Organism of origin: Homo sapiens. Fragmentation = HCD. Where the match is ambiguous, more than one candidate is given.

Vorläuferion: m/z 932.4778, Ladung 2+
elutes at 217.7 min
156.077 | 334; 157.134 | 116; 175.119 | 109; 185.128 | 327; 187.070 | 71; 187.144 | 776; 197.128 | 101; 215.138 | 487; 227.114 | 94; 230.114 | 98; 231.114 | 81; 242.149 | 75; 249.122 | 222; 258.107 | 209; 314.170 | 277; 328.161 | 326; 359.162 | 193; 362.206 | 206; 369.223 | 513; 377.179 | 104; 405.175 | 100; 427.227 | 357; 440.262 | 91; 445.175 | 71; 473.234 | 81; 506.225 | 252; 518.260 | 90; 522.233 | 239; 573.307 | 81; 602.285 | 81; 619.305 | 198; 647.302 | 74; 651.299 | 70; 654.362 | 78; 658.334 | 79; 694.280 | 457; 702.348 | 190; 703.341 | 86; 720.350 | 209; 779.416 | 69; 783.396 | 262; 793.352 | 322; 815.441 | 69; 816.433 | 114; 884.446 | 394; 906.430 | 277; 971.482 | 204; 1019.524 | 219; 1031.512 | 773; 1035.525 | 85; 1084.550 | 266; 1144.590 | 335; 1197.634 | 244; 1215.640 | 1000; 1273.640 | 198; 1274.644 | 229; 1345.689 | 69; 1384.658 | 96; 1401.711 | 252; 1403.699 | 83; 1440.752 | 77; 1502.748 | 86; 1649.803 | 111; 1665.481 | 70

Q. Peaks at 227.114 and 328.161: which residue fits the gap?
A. gap=101.047; residue=threonine (T); residue mass=101.048

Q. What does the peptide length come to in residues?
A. A total of 16 residues.

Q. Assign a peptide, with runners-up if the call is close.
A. TIFTQEIFTEQVVTAH
Reliability: very strong, 99%

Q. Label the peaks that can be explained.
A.
  187.144 a2
  1031.512 y9
  215.138 b2
  884.446 y8
  427.227 y4
  1144.590 y10
  156.077 y1
  328.161 y3
  783.396 y7
  506.225 int. FTQE
  1401.711 y12
  1274.644 y11+i
  249.122 int. FT
  720.350 b6
  258.107 int. QE
  362.206 b3
  1273.640 y11
  702.348 b6-H2O
  1649.803 y14
  377.179 int. FTQ
  197.128 b2-H2O
  230.114 int. TQ
  1384.658 y12-NH3
  227.114 y2
  518.260 int. QEIF
  1502.748 y13
  231.114 int. FT-H2O
  573.307 b5-H2O
  654.362 y6

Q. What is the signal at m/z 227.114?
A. m/z 227.114 corresponds to y2, i.e. the last 2 residues (AH), charge 1+.

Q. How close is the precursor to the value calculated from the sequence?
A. The theoretical value, m/z 932.4780, yields a relative error of -0.2 ppm.

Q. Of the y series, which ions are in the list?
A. y1, y2, y3, y4, y6, y7, y8, y9, y10, y11, y12, y13 and y14.